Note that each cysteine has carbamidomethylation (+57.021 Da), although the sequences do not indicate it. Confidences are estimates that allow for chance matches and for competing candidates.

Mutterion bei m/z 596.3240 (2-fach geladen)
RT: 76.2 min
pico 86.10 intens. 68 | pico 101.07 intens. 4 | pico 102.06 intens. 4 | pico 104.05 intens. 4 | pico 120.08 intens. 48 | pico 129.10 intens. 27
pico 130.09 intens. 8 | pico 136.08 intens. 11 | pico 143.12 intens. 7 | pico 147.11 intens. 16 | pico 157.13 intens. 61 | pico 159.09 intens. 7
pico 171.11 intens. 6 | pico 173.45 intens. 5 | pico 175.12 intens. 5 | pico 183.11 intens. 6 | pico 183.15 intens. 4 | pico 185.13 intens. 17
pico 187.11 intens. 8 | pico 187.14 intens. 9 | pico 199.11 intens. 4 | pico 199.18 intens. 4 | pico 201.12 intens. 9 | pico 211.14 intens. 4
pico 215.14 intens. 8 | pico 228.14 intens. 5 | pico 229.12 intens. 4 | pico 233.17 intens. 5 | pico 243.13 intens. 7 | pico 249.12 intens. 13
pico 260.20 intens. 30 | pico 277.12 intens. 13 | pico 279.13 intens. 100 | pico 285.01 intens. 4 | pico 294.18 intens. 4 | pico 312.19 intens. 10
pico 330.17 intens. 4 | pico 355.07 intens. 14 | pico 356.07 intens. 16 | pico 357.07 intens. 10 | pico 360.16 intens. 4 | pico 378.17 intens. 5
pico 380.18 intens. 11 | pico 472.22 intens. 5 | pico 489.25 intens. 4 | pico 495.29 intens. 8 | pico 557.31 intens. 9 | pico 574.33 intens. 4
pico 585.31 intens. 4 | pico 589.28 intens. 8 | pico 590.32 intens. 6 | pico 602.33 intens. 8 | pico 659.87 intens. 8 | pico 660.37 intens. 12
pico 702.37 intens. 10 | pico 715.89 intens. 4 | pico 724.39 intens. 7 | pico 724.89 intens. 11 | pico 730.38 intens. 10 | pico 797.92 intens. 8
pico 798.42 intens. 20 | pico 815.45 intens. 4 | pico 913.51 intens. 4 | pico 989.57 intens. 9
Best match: LGGLNFPITPY
Conf.: near certain
Modifications: none
Calculated mass: 1190.6336 Da
Precursor mass error: -0.1 ppm
Matched intensity: 38%
Backbone bonds with an ion: 5 of 10
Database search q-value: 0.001
Neutral mass: 1190.633 Da
Order not fixed by the main ion series: L1-G2, L4-F6, P7-I8, P10-Y11
Assignments: imm. L/I = 86.10, imm. F = 120.08, imm. Y = 136.08, a(2) = 143.12, b(2) = 171.11, b(3) = 228.14, y(2) = 279.13, internal PIT-H2O = 294.18, internal PIT = 312.19, y(3) = 380.18, a(6) = 574.33, b(6)-NH3 = 585.31, y(5) = 590.32, b(6) = 602.33, b(9) = 913.51

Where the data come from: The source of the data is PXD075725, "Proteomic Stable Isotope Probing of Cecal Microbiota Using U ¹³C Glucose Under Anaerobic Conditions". The sample: organism: mouse cecal microbiota; treatment: 100% U-13C glucose labelling; medium: deoxygenated M9 medium with 0.3 g/L sodium thioglycolate; setting: anaerobic incubation. The digest was prepared with trypsin. Instrument: Orbitrap Fusion Lumos; fragmentation: HCD.